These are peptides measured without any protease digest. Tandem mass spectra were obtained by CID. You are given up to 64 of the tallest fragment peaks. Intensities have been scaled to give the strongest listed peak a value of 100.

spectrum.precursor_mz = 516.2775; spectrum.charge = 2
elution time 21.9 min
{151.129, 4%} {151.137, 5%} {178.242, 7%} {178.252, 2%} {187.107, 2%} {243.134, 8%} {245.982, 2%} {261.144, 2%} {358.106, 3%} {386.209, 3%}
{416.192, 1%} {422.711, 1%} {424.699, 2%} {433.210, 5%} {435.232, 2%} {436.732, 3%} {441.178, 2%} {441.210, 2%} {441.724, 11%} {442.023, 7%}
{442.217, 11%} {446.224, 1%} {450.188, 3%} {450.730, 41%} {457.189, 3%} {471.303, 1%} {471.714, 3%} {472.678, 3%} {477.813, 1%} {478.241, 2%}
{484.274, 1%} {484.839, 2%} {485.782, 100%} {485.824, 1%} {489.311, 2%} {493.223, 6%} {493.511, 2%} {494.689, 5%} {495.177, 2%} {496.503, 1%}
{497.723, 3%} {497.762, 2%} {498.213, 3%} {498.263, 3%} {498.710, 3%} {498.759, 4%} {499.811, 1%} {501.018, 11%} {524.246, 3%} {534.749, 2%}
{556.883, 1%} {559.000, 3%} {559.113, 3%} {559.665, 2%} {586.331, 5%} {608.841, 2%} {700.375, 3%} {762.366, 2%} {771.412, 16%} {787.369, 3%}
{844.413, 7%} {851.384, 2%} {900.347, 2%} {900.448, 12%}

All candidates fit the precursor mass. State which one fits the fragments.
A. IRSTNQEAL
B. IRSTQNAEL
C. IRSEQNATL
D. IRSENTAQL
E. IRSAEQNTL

IRSTQNAEL, listed as B.

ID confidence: almost certain, 99%
Annotated peaks: 261.144: y2 | 446.224: y4 | 762.366: y7 | 586.331: b5 | 700.375: b6 | 771.412: b7 | 386.209: b7++ | 900.448: b8 | 450.730: b8++ | 243.134: y2-H2O | 441.724: b8-H2O++ | 442.217: b8-NH3++